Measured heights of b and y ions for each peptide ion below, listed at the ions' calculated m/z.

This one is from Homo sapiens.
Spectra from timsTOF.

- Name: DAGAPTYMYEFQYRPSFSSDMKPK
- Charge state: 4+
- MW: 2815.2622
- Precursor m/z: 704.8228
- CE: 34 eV
244.093;91.0 "b3"
244.166;60.0 "y2"
315.130;38.5 "b4"
372.261;31.5 "y3"
412.183;35.0 "b5"
470.234;42.0 "y8^2"
503.301;69.0 "y4"
513.230;16.5 "b6"
562.276;33.5 "y10^2"
618.328;17.0 "y5"
640.327;30.5 "y11^2"
676.294;38.5 "b7"
705.360;100.0 "y6"
721.858;87.0 "y12^2"
785.888;80.5 "y13^2"
792.392;52.5 "y7"
807.334;56.0 "b8"
859.422;85.0 "y14^2"
923.943;44.0 "y15^2"
970.398;19.5 "b9"
1005.475;81.5 "y16^2"
1026.492;25.5 "y9"
1070.995;64.5 "y17^2"
1099.440;27.0 "b10"
1123.545;33.5 "y10"
1152.527;54.5 "y18^2"
1203.051;24.5 "y19^2"
END

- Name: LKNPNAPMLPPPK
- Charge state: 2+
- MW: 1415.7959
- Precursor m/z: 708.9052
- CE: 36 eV
242.186;42.8 "b2"
244.166;87.0 "y2"
341.218;48.8 "y3"
356.229;31.2 "b3"
438.271;35.8 "y4"
551.355;26.0 "y5"
638.362;34.9 "b6"
779.448;100.0 "y7"
850.486;17.7 "y8"
866.455;24.2 "b8"
979.539;20.0 "b9"
1061.581;14.4 "y10"
1173.645;25.6 "b11"
1175.624;23.3 "y11"
END

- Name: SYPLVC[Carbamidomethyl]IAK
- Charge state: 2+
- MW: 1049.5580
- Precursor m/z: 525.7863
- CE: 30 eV
218.150;3.8 "y2"
251.103;9.8 "b2"
331.234;20.8 "y3"
461.239;4.6 "b4"
491.265;28.8 "y4"
590.333;58.2 "y5"
703.417;36.0 "y6"
800.470;100.0 "y7"
833.423;2.3 "b7"
END

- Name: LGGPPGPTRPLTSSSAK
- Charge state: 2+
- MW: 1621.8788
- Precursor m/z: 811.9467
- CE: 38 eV
479.246;77.5 "y5"
479.261;86.2 "b6"
790.430;77.5 "y8"
833.463;100.0 "b9"
1043.600;60.0 "b11"
1144.632;32.5 "y11"
1144.647;91.3 "b12"
1201.654;40.0 "y12"
1231.679;48.8 "b13"
1298.706;53.8 "y13"
1405.743;66.3 "b15"
END

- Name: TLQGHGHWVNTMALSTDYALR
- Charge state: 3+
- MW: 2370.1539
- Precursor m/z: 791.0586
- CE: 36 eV
508.757;22.4 "b9^2"
522.303;25.3 "y4"
537.278;32.2 "b5"
594.299;57.5 "b6"
616.302;63.8 "b11^2"
637.330;45.4 "y5"
681.822;100.0 "b12^2"
717.341;64.9 "b13^2"
731.358;54.0 "b7"
738.378;27.0 "y6"
773.883;40.2 "b14^2"
825.410;40.8 "y7"
917.949;21.8 "y16^2"
938.494;59.8 "y8"
1009.531;16.1 "y9"
1079.018;55.8 "y19^2"
1140.572;31.0 "y10"
1241.620;21.3 "y11"
END

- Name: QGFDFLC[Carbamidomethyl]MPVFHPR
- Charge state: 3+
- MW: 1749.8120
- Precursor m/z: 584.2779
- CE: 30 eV
272.172;11.2 "y2"
278.653;18.4 "y4^2"
328.187;4.6 "y5^2"
333.156;20.4 "b3"
376.714;14.2 "y6^2"
409.231;6.5 "y3"
442.234;11.9 "y7^2"
448.183;17.6 "b4"
522.249;4.9 "y8^2"
556.299;38.7 "y4"
578.791;19.9 "y9^2"
595.251;7.1 "b5"
652.326;10.2 "y10^2"
655.367;20.2 "y5"
708.335;8.5 "b6"
709.839;4.9 "y11^2"
752.420;100.0 "y6"
783.373;5.1 "y12^2"
811.884;12.2 "y13^2"
868.366;3.7 "b7"
883.461;22.9 "y7"
1043.491;12.3 "y8"
1156.575;3.0 "y9"
1303.644;6.4 "y10"
END

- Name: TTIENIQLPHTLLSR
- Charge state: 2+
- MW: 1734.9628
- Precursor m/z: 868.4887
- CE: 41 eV
262.151;18.6 "y2"
316.187;12.9 "b3"
375.235;13.6 "y3"
445.229;5.5 "b4"
488.319;17.9 "y4"
559.272;33.1 "b5"
589.367;46.2 "y5"
672.356;19.8 "b6"
726.426;18.6 "y6"
800.415;12.0 "b7"
823.478;100.0 "y7"
913.499;21.8 "b8"
936.562;12.0 "y8"
1064.621;50.3 "y9"
1147.611;12.9 "b10"
1177.705;14.9 "y10"
1248.658;7.8 "b11"
1291.748;26.7 "y11"
1420.791;14.5 "y12"
1474.826;6.4 "b13"
1533.875;10.1 "y13"
END

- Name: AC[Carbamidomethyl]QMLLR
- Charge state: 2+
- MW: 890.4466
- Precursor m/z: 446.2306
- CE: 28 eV
288.203;13.7 "y2"
360.134;8.9 "b3"
401.287;18.8 "y3"
491.174;3.8 "b4"
532.328;20.5 "y4"
604.258;6.9 "b5"
660.386;100.0 "y5"
820.417;7.7 "y6"
END

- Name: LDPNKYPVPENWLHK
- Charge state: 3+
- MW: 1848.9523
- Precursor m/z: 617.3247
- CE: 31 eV
229.118;19.5 "b2"
284.172;30.0 "y2"
326.171;67.2 "b3"
397.256;45.3 "y3"
414.716;42.2 "b7^2"
462.240;75.2 "y7^2"
560.301;21.6 "y9^2"
568.309;41.1 "b5"
577.298;35.2 "b10^2"
583.335;28.6 "y4"
634.320;47.7 "b11^2"
641.833;31.0 "y10^2"
697.378;30.3 "y5"
705.880;28.6 "y11^2"
731.372;35.5 "b6"
811.428;78.0 "y13^2"
826.421;21.6 "y6"
828.425;14.3 "b7"
868.941;32.1 "y14^2"
923.473;100.0 "y7"
927.493;13.6 "b8"
1119.595;39.0 "y9"
1153.589;19.2 "b10"
1282.658;13.6 "y10"
END

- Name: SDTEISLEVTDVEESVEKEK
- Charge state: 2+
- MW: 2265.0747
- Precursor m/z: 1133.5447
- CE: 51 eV
433.157;100.0 "b4"
533.293;77.2 "y4"
546.241;35.9 "b5"
632.361;63.0 "y5"
719.393;45.7 "y6"
746.357;75.0 "b7"
848.436;76.1 "y7"
875.399;45.7 "b8"
977.479;51.1 "y8"
1075.515;60.9 "b10"
1191.574;65.2 "y10"
1391.690;35.9 "y12"
END

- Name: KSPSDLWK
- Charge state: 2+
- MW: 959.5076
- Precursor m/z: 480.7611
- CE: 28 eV
216.134;28.4 "b2"
313.187;18.5 "b3"
333.192;19.1 "y2"
446.276;11.9 "y3"
515.246;36.4 "b5"
561.303;15.7 "y4"
628.330;14.9 "b6"
648.335;32.4 "y5"
745.388;100.0 "y6"
814.409;11.7 "b7"
832.420;21.5 "y7"
END